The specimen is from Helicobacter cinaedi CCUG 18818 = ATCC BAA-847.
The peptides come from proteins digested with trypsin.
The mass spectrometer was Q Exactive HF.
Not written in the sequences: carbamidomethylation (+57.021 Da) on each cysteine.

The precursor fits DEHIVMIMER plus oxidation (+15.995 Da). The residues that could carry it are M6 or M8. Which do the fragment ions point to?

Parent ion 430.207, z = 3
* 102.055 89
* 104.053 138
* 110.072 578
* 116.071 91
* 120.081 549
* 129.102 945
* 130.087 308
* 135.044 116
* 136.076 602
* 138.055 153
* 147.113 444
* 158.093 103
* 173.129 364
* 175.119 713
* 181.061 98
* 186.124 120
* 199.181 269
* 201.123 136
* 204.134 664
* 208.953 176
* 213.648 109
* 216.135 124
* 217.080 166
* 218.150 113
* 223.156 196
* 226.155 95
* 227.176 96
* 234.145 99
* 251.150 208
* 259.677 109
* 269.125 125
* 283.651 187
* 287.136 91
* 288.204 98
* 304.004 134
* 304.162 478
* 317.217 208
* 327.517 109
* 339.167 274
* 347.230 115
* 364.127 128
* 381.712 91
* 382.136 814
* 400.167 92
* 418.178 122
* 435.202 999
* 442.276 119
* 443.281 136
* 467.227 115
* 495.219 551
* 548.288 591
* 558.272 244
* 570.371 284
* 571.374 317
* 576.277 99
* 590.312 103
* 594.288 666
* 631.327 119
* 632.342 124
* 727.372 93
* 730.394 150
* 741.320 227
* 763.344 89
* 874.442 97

Assigned site M6: DEHIVM(+15.99)IMER. y3 at 435.202, y4 at 548.288 and b6 at 741.320 can be matched with the modification on M6, but not with it on M8.

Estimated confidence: almost certain
Fragment matches: 102.06 -> immonium E | 104.05 -> immonium M | 110.07 -> immonium H | 158.09 -> y1-NH3 | 175.12 -> y1 | 217.08 -> a2 | 223.16 -> int. HI-CO | 251.15 -> int. HI | 287.14 -> y2-NH3 | 304.16 -> y2 | 364.13 -> b3-H2O | 382.14 -> b3 | 418.18 -> y3-NH3 | 435.20 -> y3 | 467.23 -> a4 | 495.22 -> b4 | 548.29 -> y4 | 576.28 -> b5-H2O | 594.29 -> b5 | 631.33 -> y5-CH4SO | 730.39 -> y6-CH4SO | 741.32 -> b6